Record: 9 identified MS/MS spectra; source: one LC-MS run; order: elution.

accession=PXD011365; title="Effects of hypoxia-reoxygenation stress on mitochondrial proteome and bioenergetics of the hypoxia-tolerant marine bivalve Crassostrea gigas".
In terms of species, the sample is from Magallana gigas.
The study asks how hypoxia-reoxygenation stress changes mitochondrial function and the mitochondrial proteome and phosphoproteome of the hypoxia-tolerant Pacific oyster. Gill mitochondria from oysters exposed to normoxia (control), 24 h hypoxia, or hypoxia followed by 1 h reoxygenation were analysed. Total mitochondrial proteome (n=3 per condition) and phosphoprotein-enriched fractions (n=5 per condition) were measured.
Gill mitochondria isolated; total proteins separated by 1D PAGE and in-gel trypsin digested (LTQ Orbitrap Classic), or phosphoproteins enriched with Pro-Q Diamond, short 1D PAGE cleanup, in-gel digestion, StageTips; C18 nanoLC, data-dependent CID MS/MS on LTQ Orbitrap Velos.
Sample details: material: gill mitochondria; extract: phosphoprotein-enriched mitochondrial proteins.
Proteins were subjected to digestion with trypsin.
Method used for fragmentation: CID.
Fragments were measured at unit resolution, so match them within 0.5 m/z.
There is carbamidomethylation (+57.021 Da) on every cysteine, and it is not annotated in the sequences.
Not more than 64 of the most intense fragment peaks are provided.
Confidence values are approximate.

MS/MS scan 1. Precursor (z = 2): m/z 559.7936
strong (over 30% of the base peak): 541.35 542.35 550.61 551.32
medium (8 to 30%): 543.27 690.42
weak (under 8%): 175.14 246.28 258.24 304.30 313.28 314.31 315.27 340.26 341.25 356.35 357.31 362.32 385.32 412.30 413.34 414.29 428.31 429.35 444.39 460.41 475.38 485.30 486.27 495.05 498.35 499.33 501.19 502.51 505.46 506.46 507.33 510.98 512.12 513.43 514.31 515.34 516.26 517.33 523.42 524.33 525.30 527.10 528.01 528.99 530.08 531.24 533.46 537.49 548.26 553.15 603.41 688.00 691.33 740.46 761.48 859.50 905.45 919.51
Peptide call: QASAASQISQK (0.99)
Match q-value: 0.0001
From protein: WD repeat-containing protein 37 (A0A8W8NCQ2)
Assignments:
y2-17	258.24
b4-18	340.26
b4-17	341.25
y3	362.32
b5-17	412.30
b5	429.35
y4	475.38
b6-18	498.35
b6-17	499.33
parent-18(2+)	550.61
y5	603.41
y6	690.42
y6 13C	691.33
b8-17	740.46
y7	761.48
y9	919.51

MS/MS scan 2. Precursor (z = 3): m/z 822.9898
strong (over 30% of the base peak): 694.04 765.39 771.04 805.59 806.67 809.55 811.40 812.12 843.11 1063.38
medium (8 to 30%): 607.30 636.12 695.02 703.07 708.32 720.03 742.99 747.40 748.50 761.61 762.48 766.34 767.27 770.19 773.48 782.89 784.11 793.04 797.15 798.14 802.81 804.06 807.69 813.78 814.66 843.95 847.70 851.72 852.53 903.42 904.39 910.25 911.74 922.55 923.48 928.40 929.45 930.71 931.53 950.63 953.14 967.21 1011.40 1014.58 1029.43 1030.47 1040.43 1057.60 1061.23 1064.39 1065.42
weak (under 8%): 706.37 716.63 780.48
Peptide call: QGSLCNQDCPDYTYGTGCNEK (0.90)
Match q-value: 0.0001
Assignments:
y5	607.30
y12(2+)	703.07
y6	708.32
b12(2+)	720.03
y7	765.39
y7 13C	766.34
y13(2+)	782.89
b14-18(2+)	843.11
b8	903.42
y8	928.40
y8 13C	929.45
y9-18	1011.40
y9	1029.43
y9 13C	1030.47
b9	1063.38
b9 13C	1064.39

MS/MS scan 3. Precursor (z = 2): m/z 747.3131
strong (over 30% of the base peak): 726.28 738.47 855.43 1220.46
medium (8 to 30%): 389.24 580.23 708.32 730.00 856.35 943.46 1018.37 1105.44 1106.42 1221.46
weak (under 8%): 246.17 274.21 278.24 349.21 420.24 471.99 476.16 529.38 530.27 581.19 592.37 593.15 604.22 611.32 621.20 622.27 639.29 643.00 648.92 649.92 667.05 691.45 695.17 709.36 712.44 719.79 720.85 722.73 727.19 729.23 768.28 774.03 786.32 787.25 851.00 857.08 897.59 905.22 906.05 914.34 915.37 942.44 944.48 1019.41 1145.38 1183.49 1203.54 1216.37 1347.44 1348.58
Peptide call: CLDSYFQCAAMK (0.99)
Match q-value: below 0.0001
From protein: Uncharacterized protein (A0A8W8ISU9)
Assignments:
a2	246.17
b2	274.21
y2	278.24
y3	349.21
b3	389.24
y4	420.24
b4	476.16
y5	580.23
y5 13C	581.19
b5-18	621.20
b5-18 13C	622.27
b5	639.29
y6	708.32
y6 13C	709.36
parent-18(2+)	738.47
b6-18	768.28
b6	786.32
b6 13C	787.25
y7	855.43
y7 13C	856.35
b7	914.34
b7 13C	915.37
y8	1018.37
y8 13C	1019.41
y9	1105.44
y9 13C	1106.42
b9	1145.38
y10-17	1203.54
b10	1216.37
y10	1220.46
y10 13C	1221.46
b11	1347.44
b11 13C	1348.58

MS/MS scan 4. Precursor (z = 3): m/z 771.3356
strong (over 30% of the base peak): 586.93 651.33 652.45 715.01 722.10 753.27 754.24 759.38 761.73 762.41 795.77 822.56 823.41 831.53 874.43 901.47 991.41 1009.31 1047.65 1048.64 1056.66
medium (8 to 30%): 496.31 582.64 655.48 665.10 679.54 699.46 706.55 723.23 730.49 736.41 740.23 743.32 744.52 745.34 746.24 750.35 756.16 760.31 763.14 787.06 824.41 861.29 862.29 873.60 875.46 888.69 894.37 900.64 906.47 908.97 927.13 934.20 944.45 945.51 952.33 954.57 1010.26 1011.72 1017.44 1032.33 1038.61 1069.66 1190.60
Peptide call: TVGEASQEVMTGIGETADDMDR (0.90)
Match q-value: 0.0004
Assignments:
b12-18(2+)	586.93
y5	651.33
y13(2+)	706.55
y6	722.10
y6 13C	723.23
b15(2+)	745.34
y14(2+)	756.16
b16-18(2+)	787.06
b16(2+)	795.77
b17-18(2+)	822.56
b17(2+)	831.53
b9	901.47
y8	952.33
y9	1009.31
y9 13C	1010.26
b10	1032.33
y20(2+)	1056.66
b21(2+)	1069.66
b12	1190.60

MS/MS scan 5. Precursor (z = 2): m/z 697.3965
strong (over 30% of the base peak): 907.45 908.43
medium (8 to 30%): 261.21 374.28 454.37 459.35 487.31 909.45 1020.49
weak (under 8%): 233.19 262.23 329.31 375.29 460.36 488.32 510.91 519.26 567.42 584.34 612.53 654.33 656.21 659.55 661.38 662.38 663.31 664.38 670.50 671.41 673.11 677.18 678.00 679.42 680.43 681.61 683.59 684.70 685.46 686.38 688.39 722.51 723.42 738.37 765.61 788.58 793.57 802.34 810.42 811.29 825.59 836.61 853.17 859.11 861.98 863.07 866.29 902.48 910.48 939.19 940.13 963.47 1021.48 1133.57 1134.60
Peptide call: FLIIPFGSSSIGR (0.99)
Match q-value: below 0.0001
From protein: Phosphofurin acidic cluster sorting protein 2 (A0A8W8IEZ0)
Assignments:
a2	233.19
b2	261.21
b3	374.28
b3 13C	375.29
y9(2+)	454.37
a4	459.35
b4	487.31
b4 13C	488.32
y10(2+)	510.91
y7	663.31
parent-18(2+)	688.39
b7	788.58
y9	907.45
y9 13C	908.43
y10	1020.49
y10 13C	1021.48
y11	1133.57

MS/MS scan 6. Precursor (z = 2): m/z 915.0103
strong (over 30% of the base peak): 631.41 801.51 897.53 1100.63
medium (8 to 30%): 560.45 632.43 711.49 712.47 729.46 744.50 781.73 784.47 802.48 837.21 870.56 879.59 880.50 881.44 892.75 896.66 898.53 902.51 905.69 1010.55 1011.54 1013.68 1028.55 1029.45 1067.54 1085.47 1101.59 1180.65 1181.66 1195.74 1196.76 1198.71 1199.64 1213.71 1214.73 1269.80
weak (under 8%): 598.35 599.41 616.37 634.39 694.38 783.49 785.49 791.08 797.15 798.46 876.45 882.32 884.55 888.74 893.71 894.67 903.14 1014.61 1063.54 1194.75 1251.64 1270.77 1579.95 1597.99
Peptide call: TDATNLISVIGIANTIGR (0.90)
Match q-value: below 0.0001
Assignments:
y5	560.45
b6-18	598.35
b6-17	599.41
b6	616.37
y6	631.41
y6 13C	632.43
b7-18	711.49
b7-17	712.47
b7	729.46
y7	744.50
y8-18	783.49
y8-17	784.47
y8-17 13C	785.49
b8-18	798.46
y8	801.51
y8 13C	802.48
y9-18	896.66
b9-18 or y9-17	897.53
b10-18	1010.55
y10	1013.68
y10 13C	1014.61
b10	1028.55
b10 13C	1029.45
b11-18	1067.54
y11	1100.63
y11 13C	1101.59
b12-18	1180.65
y12-18	1195.74
b12	1198.71
b12 13C	1199.64
y12	1213.71
y12 13C	1214.73
b13-18	1251.64
b13	1269.80
b13 13C	1270.77
b16-18	1579.95
b16	1597.99

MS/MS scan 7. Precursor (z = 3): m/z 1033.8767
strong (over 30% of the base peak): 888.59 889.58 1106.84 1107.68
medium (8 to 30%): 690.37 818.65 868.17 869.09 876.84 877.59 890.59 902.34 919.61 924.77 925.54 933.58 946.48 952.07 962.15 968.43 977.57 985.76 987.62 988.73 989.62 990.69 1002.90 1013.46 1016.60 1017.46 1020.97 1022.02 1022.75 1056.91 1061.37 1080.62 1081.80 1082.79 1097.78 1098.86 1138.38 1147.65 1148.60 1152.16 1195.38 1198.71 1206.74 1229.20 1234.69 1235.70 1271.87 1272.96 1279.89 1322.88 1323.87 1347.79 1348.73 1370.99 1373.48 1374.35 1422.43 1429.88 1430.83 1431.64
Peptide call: IQIDNQLLDAYHQTVLSCVPTPAYLVK (0.90)
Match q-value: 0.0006
Assignments:
y6	690.37
y8	888.59
y8 13C	889.58
b16(2+)	933.58
y9	987.62
y19(2+)	1081.80
b19(2+)	1106.84
y20(2+)	1138.38
y10	1147.65
y10 13C	1148.60
y11	1234.69
y11 13C	1235.70
y12	1347.79
y12 13C	1348.73
y24(2+)	1373.48
y25(2+)	1429.88

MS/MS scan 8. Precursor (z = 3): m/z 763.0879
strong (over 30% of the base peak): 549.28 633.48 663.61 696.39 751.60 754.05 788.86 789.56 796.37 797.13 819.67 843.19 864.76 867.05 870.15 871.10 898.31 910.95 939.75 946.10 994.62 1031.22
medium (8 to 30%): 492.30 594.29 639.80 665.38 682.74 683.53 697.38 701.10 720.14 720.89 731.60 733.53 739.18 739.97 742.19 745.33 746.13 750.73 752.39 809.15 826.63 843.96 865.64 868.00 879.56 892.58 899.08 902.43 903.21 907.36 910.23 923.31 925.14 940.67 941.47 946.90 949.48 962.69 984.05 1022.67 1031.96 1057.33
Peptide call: LITSDPNVQAILVNIFGGIM[Oxidation]R (0.90)
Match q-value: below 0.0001
Assignments:
y4	492.30
y5	549.28
b12(2+)	633.48
y6	696.39
y6 13C	697.38
b15(2+)	796.37
b16(2+)	870.15
y16(2+)	879.56
b17(2+)	898.31
y8	923.31
y9	1022.67
y19(2+)	1031.22
b20(2+)	1057.33

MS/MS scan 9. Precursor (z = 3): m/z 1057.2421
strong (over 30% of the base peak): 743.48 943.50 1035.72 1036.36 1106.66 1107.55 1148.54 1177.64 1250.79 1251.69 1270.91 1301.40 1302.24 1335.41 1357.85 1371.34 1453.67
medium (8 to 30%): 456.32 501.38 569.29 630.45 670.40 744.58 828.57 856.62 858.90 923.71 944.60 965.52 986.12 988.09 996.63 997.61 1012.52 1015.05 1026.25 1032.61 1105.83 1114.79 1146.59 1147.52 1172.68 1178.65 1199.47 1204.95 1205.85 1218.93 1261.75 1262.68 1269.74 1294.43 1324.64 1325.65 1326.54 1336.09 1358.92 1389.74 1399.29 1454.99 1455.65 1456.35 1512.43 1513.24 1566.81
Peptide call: DVLQITPHEIKDTLIEM[Oxidation]AYSLIEAGLIK (0.99)
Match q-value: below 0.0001
Assignments:
b4	456.32
y5	501.38
b5	569.29
y6	630.45
b6	670.40
y7	743.48
y7 13C	744.58
y8	856.62
b15(2+)	858.90
b16(2+)	923.71
y9	943.50
y9 13C	944.60
y26(3+)	986.12
b17-18(2+)	988.09
y18(2+)	1012.52
b18(2+)	1032.61
y10	1106.66
y10 13C	1107.55
b10	1146.59
b10 13C	1147.52
b20-18(2+)	1148.54
y11	1177.64
y11 13C	1178.65
y22(2+)	1250.79
b22-18(2+)	1261.75
b22(2+)	1270.91
y23(2+)	1301.40
y12	1324.64
y12 13C	1325.65
b23(2+)	1335.41
y24(2+)	1357.85
b12	1389.74
b25(2+)	1399.29
y13	1453.67
b26(2+)	1455.65
b27(2+)	1512.43
y14	1566.81